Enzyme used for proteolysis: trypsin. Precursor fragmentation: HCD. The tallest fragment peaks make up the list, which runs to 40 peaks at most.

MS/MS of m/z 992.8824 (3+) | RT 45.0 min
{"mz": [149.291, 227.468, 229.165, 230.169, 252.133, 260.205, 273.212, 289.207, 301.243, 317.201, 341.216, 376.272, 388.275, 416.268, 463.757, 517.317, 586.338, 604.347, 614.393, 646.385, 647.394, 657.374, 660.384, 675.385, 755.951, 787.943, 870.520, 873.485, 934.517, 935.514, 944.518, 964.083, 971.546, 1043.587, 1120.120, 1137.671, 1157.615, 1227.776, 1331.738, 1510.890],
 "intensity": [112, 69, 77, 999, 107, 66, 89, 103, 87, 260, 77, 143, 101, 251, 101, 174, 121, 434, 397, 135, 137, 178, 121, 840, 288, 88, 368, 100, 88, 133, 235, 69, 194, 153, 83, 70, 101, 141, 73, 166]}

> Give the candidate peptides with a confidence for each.
(+229.16)-SVTSAPTAVNSSAPADK(+229.16)PLSNM(+15.99)K(+229.16) (0.95)

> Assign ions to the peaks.
230.17 (whole tag), 289.21 (a1), 317.20 (b1), 376.27 (y1), 388.28 (a2), 416.27 (b2), 517.32 (b3), 586.34 (b4-H2O), 604.35 (b4), 614.39 (y7-CH4SO++), 646.39 (y7++), 657.37 (b5-H2O), 660.38 (y4-CH4SO), 675.39 (b5), 755.95 (y10-CH4SO++), 787.94 (y10++), 870.52 (y6-CH4SO), 873.49 (b7), 934.52 (y6), 944.52 (b8), 971.55 (prec-CH4SO+++), 1043.59 (b9), 1157.62 (b10), 1227.78 (y7-CH4SO), 1510.89 (y10-CH4SO)

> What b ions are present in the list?
b1, b2, b3, b4, b5, b7, b8, b9 and b10.

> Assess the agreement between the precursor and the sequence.
The computed m/z is 992.8808; the error is therefore +1.6 ppm.

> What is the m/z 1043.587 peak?
You are looking at b9 at m/z 1043.587, which corresponds to the first 9 residues (SVTSAPTAV), charge 1+.

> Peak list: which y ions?
y1, y6, y7 and y10.